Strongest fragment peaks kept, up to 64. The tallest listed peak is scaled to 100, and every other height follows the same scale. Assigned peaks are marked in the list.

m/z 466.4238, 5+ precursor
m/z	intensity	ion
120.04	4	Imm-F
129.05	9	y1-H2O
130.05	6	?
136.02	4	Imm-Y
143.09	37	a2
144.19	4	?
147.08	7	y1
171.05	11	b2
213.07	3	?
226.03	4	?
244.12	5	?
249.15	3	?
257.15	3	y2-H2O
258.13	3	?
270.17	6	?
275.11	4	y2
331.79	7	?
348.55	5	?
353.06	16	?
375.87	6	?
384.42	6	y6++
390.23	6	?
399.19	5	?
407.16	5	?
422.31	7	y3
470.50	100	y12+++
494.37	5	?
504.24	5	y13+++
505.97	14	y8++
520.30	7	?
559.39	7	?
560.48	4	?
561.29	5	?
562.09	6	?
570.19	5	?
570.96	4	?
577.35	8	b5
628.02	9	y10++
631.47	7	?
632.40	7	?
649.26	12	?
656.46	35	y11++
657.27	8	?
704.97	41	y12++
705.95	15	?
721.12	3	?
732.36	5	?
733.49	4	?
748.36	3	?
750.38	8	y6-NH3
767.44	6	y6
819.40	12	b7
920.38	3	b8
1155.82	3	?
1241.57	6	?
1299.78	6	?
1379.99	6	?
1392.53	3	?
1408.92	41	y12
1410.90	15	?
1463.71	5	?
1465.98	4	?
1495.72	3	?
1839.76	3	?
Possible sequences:
1. AVDKYLETPGDENEHAHFQK, 0.99
Molecular formula: C102H150N28O35 | Organism: Homo sapiens | Observed mass: 2327.083 Da | Specificity: one end was not made by the enzyme

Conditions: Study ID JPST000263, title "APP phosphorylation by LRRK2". Origin (species): Homo sapiens. The protein sample was treated with trypsin for digestion. Tandem mass spectra were obtained on Orbitrap Fusion. MS2 resolution: low (0.5 m/z tolerance).